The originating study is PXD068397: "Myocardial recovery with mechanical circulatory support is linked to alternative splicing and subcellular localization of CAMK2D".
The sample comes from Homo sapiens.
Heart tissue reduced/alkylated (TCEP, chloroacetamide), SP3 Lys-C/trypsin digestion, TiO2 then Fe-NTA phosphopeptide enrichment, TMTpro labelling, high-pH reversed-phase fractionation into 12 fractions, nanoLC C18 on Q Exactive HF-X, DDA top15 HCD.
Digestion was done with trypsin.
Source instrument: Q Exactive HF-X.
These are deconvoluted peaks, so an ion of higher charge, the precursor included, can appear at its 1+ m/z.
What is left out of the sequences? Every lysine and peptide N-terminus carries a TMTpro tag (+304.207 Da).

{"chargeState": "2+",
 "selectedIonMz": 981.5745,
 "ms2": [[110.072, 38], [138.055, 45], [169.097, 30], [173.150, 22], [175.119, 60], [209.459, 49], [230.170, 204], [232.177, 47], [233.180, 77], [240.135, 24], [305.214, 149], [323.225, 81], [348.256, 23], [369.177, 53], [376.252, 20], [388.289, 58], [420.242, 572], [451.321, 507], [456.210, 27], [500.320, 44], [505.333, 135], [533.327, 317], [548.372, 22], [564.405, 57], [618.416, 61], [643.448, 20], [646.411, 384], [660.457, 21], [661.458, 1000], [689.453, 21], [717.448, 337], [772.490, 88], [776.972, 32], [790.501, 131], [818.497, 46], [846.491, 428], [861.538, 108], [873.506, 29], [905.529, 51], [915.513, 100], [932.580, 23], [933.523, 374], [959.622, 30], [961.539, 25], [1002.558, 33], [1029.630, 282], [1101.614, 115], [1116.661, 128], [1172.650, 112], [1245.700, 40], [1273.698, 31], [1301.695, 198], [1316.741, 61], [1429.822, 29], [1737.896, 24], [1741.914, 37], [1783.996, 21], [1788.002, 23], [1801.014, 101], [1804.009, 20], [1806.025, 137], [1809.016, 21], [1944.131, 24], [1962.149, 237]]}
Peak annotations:
169.097 → int(PA)
240.135 → int(PAA)
305.214 → whole tag
369.177 → int(PAAE)
420.242 → b1
451.321 → y1
505.333 → a2
533.327 → b2
564.405 → y2
618.416 → a3
643.448 → y3-H2O
646.411 → b3
661.458 → y3
689.453 → a4
717.448 → b4
772.490 → y4-H2O
790.501 → y4
818.497 → a5
846.491 → b5
861.538 → y5
905.529 → a6
915.513 → b6-H2O
932.580 → y6
933.523 → b6
1029.630 → y7
1101.614 → b8
1116.661 → y8
1172.650 → b9
1245.700 → y9
1273.698 → a10
1301.695 → b10
1316.741 → y10
1429.822 → y11
1962.149 → precursor
Ranked matches:
  DILAQ[+0.9840]SPAAEPLK (0.99)
Modifications: deamidation on Q5
Chemical formula: C76[13C]14H150N16[15N]4O27
Calculated mass: 1961.1330 Da
Intensity explained: 82%
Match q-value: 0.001
Protein's organism: Homo sapiens
Observed mass: 1961.134 Da